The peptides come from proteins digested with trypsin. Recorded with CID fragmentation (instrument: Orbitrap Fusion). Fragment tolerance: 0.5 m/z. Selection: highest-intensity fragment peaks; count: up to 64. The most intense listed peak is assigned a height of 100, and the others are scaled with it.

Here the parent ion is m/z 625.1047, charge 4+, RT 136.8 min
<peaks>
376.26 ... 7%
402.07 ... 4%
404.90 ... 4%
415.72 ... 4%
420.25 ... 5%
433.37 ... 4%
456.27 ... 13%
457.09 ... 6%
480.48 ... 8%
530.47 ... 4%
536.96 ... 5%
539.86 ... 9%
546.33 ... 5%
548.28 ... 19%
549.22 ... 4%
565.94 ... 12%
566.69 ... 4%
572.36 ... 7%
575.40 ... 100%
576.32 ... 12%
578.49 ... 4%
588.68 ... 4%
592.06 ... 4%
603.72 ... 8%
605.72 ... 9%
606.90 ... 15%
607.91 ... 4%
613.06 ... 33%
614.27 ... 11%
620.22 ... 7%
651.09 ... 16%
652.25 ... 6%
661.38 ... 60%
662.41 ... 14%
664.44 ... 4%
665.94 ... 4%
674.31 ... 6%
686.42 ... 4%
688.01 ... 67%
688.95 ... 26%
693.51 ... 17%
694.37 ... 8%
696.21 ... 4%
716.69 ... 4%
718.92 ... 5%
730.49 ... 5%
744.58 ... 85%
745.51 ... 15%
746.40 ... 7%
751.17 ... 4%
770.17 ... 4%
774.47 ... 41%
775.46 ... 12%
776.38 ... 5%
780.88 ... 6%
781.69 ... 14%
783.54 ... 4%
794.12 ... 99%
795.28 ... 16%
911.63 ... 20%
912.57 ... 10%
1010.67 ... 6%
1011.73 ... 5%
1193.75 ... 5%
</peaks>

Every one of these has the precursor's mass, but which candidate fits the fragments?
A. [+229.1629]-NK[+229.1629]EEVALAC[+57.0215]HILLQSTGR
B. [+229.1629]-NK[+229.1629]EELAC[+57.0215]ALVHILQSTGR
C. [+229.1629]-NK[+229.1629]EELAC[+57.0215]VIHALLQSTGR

Best fit: B

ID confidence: 0.99
Assigned peaks: y4 = 420.25, y5 = 548.28, y6 = 661.38, y7 = 774.47, y8 = 911.63, y8(2+) = 456.27, y9 = 1010.67, y14(2+) = 770.17, b4(2+) = 480.48, b8(2+) = 688.01, b9(2+) = 744.58, b10(2+) = 794.12, b11(3+) = 575.40, b12(3+) = 613.06, b13(3+) = 651.09, b14(3+) = 693.51, y5 13C = 549.22, y6 13C = 662.41, y7 13C = 775.46, y8 13C = 912.57, y9 13C = 1011.73